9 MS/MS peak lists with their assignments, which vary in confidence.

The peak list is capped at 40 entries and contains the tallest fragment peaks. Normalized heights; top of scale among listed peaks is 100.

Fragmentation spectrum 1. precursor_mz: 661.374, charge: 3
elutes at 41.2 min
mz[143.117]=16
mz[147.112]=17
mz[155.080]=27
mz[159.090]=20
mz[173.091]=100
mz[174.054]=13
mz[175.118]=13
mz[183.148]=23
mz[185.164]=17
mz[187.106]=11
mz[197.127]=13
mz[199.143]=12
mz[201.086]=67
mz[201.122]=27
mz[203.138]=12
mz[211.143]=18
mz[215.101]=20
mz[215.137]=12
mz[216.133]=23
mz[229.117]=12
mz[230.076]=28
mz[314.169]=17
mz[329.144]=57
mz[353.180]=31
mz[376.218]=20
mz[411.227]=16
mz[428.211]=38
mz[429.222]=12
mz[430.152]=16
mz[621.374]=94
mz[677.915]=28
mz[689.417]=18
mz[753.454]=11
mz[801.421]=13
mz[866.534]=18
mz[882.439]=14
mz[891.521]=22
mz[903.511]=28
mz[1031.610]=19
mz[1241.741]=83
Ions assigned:
* 147.112 = y1
* 376.218 = y3
* 689.417 = y6
* 903.511 = y8
* 1031.610 = y9
* 1241.741 = y11
* 621.374 = y11^2+
* 677.915 = y12^2+
* 891.521 = y16^2+
* 201.086 = b2
* 430.152 = b4
* 173.091 = a2
* 183.148 = internal IP-CO
* 187.106 = internal VS
* 197.127 = internal LT-H2O
* 199.143 = internal VV
* 201.122 = internal SL
* 211.143 = internal IP
* 215.101 = internal DV
* 215.137 = internal LT
* 230.076 = internal ND
* 314.169 = internal DVV
* 329.144 = internal NDV
* 428.211 = internal NDVV
Proposed sequence: AENDVVIPLKDVSLLTQK (prob. 0.99)

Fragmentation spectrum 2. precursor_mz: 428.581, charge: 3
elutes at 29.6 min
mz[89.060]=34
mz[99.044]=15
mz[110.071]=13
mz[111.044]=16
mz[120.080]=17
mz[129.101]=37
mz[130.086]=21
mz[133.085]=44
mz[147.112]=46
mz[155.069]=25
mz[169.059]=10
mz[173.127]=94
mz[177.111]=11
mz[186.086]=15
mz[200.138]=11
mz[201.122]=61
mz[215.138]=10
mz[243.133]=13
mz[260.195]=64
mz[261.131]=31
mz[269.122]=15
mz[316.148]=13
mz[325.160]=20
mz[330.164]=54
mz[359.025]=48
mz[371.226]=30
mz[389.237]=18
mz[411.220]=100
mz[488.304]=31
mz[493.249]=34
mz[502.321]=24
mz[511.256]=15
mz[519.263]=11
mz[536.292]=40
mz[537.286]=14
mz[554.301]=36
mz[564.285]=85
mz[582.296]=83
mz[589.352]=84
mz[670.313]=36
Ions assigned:
* 147.112 = y1
* 260.195 = y2
* 389.237 = y3
* 502.321 = y4
* 589.352 = y5
* 511.256 = b4
* 582.296 = b5
* 129.101 = y1-H2O
* 130.086 = y1-NH3
* 371.226 = y3-H2O
* 325.160 = b2-H2O
* 493.249 = b4-H2O
* 564.285 = b5-H2O
* 554.301 = a5
* 330.164 = internal SIE
Proposed sequence: (cam)-ERPAAISIEIK (prob. 0.50); alternatively E(cam)RPAAISIEIK (prob. 0.15)
Same sequence; the site is what is uncertain.

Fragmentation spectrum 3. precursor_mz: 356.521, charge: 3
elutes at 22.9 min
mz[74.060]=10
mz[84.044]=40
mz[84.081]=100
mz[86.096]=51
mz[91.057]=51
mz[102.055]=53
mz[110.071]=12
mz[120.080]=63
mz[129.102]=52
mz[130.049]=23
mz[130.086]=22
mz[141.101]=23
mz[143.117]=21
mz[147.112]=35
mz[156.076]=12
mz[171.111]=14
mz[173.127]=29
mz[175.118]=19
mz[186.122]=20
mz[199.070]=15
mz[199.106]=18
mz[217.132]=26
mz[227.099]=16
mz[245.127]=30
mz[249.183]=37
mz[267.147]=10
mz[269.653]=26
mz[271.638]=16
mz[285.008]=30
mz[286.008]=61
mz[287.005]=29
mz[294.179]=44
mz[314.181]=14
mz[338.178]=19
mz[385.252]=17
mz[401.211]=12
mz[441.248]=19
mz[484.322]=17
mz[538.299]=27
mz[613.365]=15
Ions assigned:
* 147.112 = y1
* 74.060 = y1^2+
* 294.179 = y2
* 441.248 = y3
* 538.299 = y4
* 269.653 = y4^2+
* 186.122 = b1
* 314.181 = b2
* 401.211 = b3
* 129.102 = y1-H2O
* 130.086 = y1-NH3
* 84.044 = immonium E-H2O
* 84.081 = immonium K-NH3
* 102.055 = immonium E
* 120.080 = immonium F
Proposed sequence: (cam)-KQSEPFFK (prob. 0.70); alternatively K(cam)QSEPFFK (prob. 0.20)
Same sequence; the site is what is uncertain.

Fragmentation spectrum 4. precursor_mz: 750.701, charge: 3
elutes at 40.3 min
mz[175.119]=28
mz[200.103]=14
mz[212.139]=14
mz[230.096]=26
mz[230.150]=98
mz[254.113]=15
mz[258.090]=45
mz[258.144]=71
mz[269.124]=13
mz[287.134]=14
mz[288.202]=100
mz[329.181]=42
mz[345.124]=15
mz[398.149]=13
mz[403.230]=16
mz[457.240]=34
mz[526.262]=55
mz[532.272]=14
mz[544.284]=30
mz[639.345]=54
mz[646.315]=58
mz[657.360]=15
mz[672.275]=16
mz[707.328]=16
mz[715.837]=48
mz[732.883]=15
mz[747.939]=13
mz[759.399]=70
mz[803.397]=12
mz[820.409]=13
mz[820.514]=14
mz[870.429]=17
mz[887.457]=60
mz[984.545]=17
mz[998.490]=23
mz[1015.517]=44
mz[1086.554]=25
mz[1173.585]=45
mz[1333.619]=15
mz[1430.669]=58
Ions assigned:
* 175.119 = y1
* 288.202 = y2
* 403.230 = y3
* 532.272 = y4
* 646.315 = y5
* 759.399 = y6
* 887.457 = y7
* 1015.517 = y8
* 1086.554 = y9
* 1173.585 = y10
* 1333.619 = y11
* 1430.669 = y12
* 715.837 = y12^2+
* 258.144 = b2
* 329.181 = b3
* 457.240 = b4
* 657.360 = b6
* 870.429 = y7-NH3
* 998.490 = y8-NH3
* 707.328 = y12-NH3^2+
* 526.262 = b5-H2O
* 639.345 = b6-H2O
* 803.397 = b7-NH3
* 230.150 = a2
* 200.103 = internal AQ
* 230.096 = internal PC(cam)-CO
* 258.090 = internal PC(cam)
* 269.124 = internal AQS-H2O
* 287.134 = internal AQS
* 345.124 = internal PC(cam)S
* 672.275 = internal PC(cam)SAQQ
Proposed sequence: (cam)-SLAQSLYPC(cam)SAQQLNEDLR (prob. 0.65)

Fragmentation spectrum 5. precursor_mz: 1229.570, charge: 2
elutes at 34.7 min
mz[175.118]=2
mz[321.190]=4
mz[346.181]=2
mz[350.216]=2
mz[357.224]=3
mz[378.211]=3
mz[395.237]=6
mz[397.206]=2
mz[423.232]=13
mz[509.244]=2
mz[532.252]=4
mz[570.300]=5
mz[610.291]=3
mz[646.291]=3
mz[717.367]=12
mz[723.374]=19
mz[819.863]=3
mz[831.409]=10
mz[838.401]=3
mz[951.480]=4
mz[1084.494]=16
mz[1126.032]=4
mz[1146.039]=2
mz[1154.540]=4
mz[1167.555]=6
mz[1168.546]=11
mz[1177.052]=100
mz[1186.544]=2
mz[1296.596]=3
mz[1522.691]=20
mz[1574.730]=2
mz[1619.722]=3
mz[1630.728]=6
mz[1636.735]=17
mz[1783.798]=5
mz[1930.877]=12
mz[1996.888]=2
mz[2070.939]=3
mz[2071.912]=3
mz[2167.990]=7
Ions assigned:
* 175.118 = y1
* 346.181 = y3
* 509.244 = y4
* 610.291 = y5
* 723.374 = y6
* 838.401 = y7
* 951.480 = y8
* 1167.555 = y10
* 1296.596 = y11
* 1522.691 = y13
* 1636.735 = y14
* 1783.798 = y15
* 1930.877 = y16
* 397.206 = b3
* 1619.722 = y14-NH3
Proposed sequence: K(glut)PGMFFNPEESELDLTYGNR (prob. 0.90)

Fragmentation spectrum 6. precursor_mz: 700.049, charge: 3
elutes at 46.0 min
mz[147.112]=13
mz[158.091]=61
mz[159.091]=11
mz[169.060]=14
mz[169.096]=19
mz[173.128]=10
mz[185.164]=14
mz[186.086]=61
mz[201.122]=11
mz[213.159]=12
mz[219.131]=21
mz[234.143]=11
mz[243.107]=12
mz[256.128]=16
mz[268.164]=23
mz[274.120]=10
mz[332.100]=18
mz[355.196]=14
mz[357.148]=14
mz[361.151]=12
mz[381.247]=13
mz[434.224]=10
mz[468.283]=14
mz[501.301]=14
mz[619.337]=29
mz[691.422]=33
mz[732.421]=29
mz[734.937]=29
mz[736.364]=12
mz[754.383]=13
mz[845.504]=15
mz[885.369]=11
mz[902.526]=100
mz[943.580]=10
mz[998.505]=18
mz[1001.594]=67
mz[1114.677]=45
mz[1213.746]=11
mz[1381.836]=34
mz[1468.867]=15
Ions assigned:
* 147.112 = y1
* 234.143 = y2
* 434.224 = y4
* 619.337 = y5
* 732.421 = y6
* 845.504 = y7
* 902.526 = y8
* 1001.594 = y9
* 501.301 = y9^2+
* 1114.677 = y10
* 1213.746 = y11
* 1381.836 = y13
* 691.422 = y13^2+
* 1468.867 = y14
* 734.937 = y14^2+
* 186.086 = b2
* 243.107 = b3
* 357.148 = b4
* 169.060 = b2-NH3
* 158.091 = a2
* 169.096 = internal PA
* 173.128 = internal LS-CO
* 185.164 = internal VI-CO
* 201.122 = internal LS
* 213.159 = internal VI
* 256.128 = internal SPA
* 268.164 = internal PAV
* 274.120 = internal C(cam)L
* 332.100 = internal GNC(cam)
* 355.196 = internal SPAV
* 361.151 = internal C(cam)LS
* 381.247 = internal PAVI
Proposed sequence: NAGNC(cam)LSPAVIVGLLK(cam)EASK (prob. 0.70)

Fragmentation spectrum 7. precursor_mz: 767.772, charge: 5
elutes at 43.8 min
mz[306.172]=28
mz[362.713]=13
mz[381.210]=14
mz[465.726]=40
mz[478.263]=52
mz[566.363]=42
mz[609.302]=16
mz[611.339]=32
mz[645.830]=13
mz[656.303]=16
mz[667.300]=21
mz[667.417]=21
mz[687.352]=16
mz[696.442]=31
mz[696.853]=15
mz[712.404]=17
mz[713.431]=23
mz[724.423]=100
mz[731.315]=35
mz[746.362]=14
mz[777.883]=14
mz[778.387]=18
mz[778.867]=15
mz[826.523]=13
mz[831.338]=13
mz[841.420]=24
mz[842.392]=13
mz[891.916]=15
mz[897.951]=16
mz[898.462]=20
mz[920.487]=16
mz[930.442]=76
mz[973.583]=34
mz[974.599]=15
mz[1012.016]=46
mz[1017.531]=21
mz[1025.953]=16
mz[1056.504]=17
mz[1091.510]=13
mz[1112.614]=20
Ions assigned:
* 381.210 = y3
* 478.263 = y4
* 609.302 = y5
* 746.362 = y6
* 930.442 = y8
* 465.726 = y8^2+
* 1091.510 = y18^2+
* 611.339 = b4
* 306.172 = b4^2+
* 724.423 = b5
* 362.713 = b5^2+
* 645.830 = b10^2+
* 777.883 = b12^2+
* 687.352 = b11-H2O^2+
* 778.387 = b12^2+ isotope
Proposed sequence: (cam)-RIFHLPPQEDTYVEVDLEHEWTIPSHMPFSK (prob. 0.25); alternatively RIFH(cam)LPPQEDTYVEVDLEHEWTIPSHMPFSK (prob. 0.10)
Same sequence; the site is what is uncertain.

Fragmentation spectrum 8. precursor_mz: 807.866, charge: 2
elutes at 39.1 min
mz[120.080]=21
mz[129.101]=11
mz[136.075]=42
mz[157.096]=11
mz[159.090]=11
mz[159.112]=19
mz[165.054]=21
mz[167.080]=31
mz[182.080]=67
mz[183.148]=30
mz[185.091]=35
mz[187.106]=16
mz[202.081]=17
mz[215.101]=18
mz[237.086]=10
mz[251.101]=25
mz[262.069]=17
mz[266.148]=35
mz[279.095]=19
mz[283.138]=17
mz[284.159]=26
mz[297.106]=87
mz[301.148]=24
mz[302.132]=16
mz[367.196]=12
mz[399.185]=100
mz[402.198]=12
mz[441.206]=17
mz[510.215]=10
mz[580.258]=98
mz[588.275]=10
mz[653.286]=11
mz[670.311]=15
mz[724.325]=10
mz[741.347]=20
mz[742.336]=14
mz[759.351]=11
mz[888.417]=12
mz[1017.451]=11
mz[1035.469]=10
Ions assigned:
* 182.080 = y1
* 297.106 = y2
* 580.258 = y5
* 202.081 = b2
* 301.148 = b3
* 402.198 = b4
* 759.351 = b9
* 1035.469 = b11
* 279.095 = y2-H2O
* 283.138 = b3-H2O
* 441.206 = b5-H2O
* 670.311 = b8-H2O
* 741.347 = b9-H2O
* 742.336 = b9-NH3
* 888.417 = b10-H2O
* 1017.451 = b11-H2O
* 157.096 = internal PS-CO
* 159.112 = internal SV-CO
* 167.080 = internal PS-H2O
* 185.091 = internal PS
* 187.106 = internal SV
* 215.101 = internal VD
* 266.148 = internal PSV-H2O
* 284.159 = internal PSV
* 302.132 = internal SVD
* 399.185 = internal PSVD
* 120.080 = immonium F
* 136.075 = immonium Y
Proposed sequence: NSVTGGTAAFEPSVDY (prob. 0.90)

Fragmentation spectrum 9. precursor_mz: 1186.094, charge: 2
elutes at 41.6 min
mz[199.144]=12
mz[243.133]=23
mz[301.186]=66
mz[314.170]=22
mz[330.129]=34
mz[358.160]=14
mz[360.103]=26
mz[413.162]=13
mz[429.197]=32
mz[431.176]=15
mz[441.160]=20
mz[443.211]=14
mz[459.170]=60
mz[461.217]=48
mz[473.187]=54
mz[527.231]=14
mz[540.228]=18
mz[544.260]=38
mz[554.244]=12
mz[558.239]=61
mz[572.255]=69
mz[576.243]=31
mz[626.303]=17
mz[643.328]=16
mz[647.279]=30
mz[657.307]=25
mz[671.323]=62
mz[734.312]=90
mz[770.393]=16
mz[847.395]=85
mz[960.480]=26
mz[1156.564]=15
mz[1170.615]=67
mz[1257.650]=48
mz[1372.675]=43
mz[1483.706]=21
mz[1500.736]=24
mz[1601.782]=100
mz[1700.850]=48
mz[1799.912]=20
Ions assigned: -
Proposed sequence: unassigned

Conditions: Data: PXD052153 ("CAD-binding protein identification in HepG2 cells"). In terms of species, the sample is from Homo sapiens. The study asks how CAD (trifunctional carbamoyl-phosphate synthase, aspartate transcarbamoylase, dihydroorotase) promotes cancer cell proliferation. FLAG-tagged CAD was affinity-purified from stably expressing HepG2 cells, and co-purifying proteins were identified by tandem mass spectrometry. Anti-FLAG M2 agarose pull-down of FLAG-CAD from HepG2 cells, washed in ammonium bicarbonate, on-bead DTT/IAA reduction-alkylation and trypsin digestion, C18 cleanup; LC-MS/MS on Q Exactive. Sample conditions: strain: HepG2; material: cell lysate; genotype: stable expression of FLAG-tagged CAD; treatment: pull-down with bait FLAG-CAD; extract: anti-FLAG M2 affinity purification, on-bead tryptic digest. The digestion used trypsin. Spectra were acquired by HCD fragmentation; the instrument was Q Exactive.